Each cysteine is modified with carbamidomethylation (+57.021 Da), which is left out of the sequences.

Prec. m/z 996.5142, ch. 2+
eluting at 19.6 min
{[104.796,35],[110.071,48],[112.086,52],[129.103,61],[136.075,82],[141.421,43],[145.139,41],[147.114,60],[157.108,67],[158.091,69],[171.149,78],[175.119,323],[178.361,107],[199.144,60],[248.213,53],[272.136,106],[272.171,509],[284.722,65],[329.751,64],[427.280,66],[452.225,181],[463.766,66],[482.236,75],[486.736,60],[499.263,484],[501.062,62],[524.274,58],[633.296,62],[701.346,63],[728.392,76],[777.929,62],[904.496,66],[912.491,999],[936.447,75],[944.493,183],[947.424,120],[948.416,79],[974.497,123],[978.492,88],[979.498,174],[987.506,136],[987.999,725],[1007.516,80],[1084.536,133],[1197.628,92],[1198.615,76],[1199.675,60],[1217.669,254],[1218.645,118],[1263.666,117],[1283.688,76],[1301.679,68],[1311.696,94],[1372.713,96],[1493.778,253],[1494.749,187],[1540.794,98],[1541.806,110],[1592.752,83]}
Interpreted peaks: {"y1": 175.12, "y3": 452.23, "y10": 1263.67, "y12": 1493.78, "b4": 499.26, "b9": 1084.54, "b10": 1197.63, "b13": 1540.79, "y1-H2O": 157.11, "y1-NH3": 158.09, "y2-NH3": 272.14, "b4-NH3": 482.24, "prec-H2O 2+": 987.51, "prec-NH3 2+": 988.00, "Imm-R-NH3": 112.09, "Imm-Y": 136.08, "b13 isotope": 1541.81}
Call: RVQDTEQNLIITEYNR
How sure: highly likely, 90%
Mods: none; Calculated monoisotopic mass: 1991.0072 Da; Mass error: +3.3 ppm; Cleavages seen: 6 of 15; Taxon: Vibrio cholerae; Order taken from the database: R1-D4, T5-E6, Q7-L9, I11-E13, Y14-N15

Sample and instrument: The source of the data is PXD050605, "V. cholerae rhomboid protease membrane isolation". The sample derives from Vibrio cholerae O1 biovar El Tor str. N16961. Sample conditions: strain: N16961; material: membrane fraction; fraction: gel band 10. Proteolysis was carried out with trypsin. MS used: Orbitrap Fusion Lumos.